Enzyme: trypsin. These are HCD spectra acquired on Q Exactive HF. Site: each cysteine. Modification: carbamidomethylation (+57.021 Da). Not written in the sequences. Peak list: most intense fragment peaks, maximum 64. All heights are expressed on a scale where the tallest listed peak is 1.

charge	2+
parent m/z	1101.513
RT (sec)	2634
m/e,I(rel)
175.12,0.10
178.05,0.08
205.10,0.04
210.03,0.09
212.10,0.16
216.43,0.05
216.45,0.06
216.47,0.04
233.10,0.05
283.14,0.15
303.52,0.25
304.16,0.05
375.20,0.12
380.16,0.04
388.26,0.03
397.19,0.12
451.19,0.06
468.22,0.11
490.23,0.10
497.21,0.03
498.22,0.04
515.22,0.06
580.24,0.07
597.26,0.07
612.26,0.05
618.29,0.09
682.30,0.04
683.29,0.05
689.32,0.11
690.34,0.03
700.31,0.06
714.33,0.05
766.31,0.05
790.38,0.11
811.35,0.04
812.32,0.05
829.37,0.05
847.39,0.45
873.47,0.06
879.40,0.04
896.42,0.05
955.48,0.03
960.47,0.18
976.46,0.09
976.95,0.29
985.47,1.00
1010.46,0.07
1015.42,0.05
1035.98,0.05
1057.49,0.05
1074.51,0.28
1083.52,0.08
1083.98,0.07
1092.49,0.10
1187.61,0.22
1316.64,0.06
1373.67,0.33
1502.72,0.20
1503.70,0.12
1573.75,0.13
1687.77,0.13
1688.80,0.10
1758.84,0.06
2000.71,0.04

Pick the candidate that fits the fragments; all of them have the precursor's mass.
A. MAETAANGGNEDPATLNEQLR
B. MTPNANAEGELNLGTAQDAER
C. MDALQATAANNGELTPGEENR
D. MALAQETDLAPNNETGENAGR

Answer: B, MTPNANAEGELNLGTAQDAER. The number of matched b and y ions is 3 for A, 24 for B, 2 for C and 3 for D.

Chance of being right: 99%
Peak labels: 175.12 = y1; 205.10 = a2; 212.10 = int. PN; 233.10 = b2; 283.14 = int. PNA; 304.16 = y2; 375.20 = y3; 397.19 = int. PNAN; 468.22 = int. PNANA; 490.23 = y4; 497.21 = b5-H2O; 515.22 = b5; 597.26 = int. PNANAE; 612.26 = b6-NH3; 618.29 = y5; 682.30 = b7-H2O; 683.29 = b7-NH3; 689.32 = y6; 700.31 = b7; 790.38 = y7; 811.35 = b8-H2O; 812.32 = b8-NH3; 829.37 = b8; 847.39 = y8; 960.47 = y9; 976.46 = y19-H2O++; 976.95 = y19-NH3++; 985.47 = y19++; 1015.42 = b10; 1035.98 = y20++; 1057.49 = y10-NH3; 1074.51 = y10; 1092.49 = p-H2O++; 1187.61 = y11; 1316.64 = y12; 1373.67 = y13; 1502.72 = y14; 1573.75 = y15; 1687.77 = y16; 1758.84 = y17